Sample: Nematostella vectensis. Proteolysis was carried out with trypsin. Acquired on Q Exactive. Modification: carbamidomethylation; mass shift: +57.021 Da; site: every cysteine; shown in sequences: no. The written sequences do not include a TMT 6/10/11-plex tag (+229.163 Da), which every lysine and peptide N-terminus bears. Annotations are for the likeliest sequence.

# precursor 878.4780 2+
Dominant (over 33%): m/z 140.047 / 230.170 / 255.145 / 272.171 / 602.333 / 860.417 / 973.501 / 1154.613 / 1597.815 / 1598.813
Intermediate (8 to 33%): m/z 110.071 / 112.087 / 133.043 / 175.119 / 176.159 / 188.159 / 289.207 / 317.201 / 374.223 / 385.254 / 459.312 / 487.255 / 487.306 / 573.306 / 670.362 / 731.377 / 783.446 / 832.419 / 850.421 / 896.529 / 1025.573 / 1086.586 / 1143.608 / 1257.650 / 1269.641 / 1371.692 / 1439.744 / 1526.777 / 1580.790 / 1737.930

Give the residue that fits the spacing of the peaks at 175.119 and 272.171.
It works out to 97.052, which fits proline (P) (residue mass 97.053).

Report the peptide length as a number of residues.
Residue count: 14.

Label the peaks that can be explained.
175.119 is y1 +R, 272.171 is y2 +P, 385.254 is y3 +I, 670.362 is y6 +GNN, 783.446 is y7 +I, 896.529 is y8 +L, 1025.573 is y9 +E, 1154.613 is y10 +E, 1269.641 is y11 +D, 1439.744 is y13 +GL, 317.201 is b1 +S, 374.223 is b2 +G, 487.306 is b3 +L, 602.333 is b4 +D, 731.377 is b5 +E, 860.417 is b6 +E, 973.501 is b7 +L, 1086.586 is b8 +I, 1143.608 is b9 +G, 1257.650 is b10 +N, 1371.692 is b11 +N, 255.145 is y2-17, 289.207 is a1, 459.312 is a3, 832.419 is a6, 112.087 is Imm-R-17, 230.170 is tag ion

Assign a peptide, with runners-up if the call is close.
SGLDEELIGNNIPR
Match confidence: high
Next best: none found